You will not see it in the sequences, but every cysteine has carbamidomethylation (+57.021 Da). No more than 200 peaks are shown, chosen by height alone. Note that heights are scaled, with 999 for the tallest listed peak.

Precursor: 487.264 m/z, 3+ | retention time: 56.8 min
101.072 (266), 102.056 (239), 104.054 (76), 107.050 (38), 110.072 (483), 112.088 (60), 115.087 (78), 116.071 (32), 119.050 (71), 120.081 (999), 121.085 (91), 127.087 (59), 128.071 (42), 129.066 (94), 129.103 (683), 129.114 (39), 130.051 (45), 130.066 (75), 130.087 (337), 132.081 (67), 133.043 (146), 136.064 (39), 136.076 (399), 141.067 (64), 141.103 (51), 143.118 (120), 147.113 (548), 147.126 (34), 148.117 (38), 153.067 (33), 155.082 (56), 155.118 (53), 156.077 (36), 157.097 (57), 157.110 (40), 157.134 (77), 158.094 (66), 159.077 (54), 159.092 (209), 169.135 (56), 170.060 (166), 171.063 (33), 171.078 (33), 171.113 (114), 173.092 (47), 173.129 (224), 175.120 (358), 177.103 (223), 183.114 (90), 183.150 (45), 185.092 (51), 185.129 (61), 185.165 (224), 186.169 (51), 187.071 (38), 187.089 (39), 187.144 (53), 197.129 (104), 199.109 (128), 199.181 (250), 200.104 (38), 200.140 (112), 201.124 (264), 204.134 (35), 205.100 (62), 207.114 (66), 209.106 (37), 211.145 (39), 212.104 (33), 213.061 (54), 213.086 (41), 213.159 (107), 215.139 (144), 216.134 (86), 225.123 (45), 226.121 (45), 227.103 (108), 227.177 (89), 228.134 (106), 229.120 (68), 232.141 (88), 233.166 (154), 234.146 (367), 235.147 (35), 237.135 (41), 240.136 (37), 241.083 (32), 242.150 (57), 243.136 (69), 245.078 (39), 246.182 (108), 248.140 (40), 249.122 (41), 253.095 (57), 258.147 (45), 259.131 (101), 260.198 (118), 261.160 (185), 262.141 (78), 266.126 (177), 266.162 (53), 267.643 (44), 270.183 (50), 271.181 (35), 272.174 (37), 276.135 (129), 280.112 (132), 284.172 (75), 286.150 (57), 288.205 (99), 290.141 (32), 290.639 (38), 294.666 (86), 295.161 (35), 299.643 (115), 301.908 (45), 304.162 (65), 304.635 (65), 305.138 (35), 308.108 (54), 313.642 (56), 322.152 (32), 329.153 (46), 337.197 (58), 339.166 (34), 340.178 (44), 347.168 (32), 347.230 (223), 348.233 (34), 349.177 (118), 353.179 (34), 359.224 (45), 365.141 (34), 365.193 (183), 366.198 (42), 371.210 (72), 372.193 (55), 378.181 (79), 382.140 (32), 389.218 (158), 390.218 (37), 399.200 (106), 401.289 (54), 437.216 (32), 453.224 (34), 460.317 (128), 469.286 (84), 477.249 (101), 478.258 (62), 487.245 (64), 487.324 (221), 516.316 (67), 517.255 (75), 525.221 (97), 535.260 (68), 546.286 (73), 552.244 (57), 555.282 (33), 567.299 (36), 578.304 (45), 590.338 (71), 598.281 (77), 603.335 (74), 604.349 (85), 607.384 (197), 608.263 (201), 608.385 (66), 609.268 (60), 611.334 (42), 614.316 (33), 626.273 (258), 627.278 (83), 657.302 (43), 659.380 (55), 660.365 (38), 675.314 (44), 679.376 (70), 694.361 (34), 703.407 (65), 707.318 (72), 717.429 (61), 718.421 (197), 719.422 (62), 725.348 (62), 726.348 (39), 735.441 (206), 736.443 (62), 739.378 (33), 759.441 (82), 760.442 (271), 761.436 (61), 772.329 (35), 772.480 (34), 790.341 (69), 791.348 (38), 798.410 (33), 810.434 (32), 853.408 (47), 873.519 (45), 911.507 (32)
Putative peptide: AGHVCTVQFLISK [very high, 99%]
Mods: only the fixed ones
Formula: C65H106N18O18S
Share of listed intensity explained: 38%
Protein's organism: Homo sapiens
Observed mass: 1458.770 Da
Interpreted peaks: 101.072: a(2); 110.072: immonium H; 120.081: immonium F; 121.085: immonium F M+1; 129.066: b(2); 129.103: y(1)-H2O; 130.087: y(1)-NH3; 133.043: immonium C(cam); 147.113: y(1); 148.117: y(1) M+1; 216.134: y(2)-H2O; 234.146: y(2); 235.147: y(2) M+1; 266.126: b(3); 304.635: b(6)-H2O 2+; 305.138: b(6)-H2O 2+ M+1; 313.642: b(6) 2+; 337.197: a(4); 347.230: y(3); 348.233: y(3) M+1; 359.224: y(6)-H2O 2+; 365.193: b(4); 366.198: b(4) M+1; 389.218: int QFL; 390.218: int QFL M+1; 460.317: y(4); 525.221: b(5); 598.281: a(6); 607.384: y(5); 608.263: b(6)-H2O; 608.385: y(5) M+1; 609.268: b(6)-H2O M+1; 626.273: b(6); 627.278: b(6) M+1; 717.429: y(6)-H2O; 718.421: y(6)-NH3; 719.422: y(6)-NH3 M+1; 725.348: b(7); 726.348: b(7) M+1; 735.441: y(6); 736.443: y(6) M+1; 853.408: b(8)

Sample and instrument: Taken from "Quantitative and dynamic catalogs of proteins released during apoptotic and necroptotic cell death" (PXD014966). The sample was sourced from Homo sapiens. Experimental condition: time: 1 h; method: label-free. Digestion of the proteins employed trypsin. Peptides were fragmented with HCD.